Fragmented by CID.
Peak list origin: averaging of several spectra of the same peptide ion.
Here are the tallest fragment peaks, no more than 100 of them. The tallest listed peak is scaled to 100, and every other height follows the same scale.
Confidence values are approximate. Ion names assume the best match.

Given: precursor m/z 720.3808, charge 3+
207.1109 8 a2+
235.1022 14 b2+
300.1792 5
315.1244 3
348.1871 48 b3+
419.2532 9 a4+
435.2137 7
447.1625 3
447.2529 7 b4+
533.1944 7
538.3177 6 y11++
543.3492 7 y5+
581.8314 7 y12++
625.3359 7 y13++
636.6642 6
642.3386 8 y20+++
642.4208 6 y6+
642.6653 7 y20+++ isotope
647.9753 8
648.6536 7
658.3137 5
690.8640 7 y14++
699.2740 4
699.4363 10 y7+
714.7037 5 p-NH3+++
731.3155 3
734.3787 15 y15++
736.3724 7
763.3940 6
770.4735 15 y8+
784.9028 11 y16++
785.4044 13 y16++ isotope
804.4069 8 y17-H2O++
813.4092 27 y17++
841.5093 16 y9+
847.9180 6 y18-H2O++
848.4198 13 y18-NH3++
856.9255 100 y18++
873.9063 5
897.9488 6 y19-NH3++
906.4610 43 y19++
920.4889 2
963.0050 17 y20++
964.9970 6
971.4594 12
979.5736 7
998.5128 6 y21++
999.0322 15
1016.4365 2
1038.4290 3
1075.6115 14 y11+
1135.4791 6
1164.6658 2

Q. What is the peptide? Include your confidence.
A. YALVSGTSMSSPHAAGVAALLR (99%)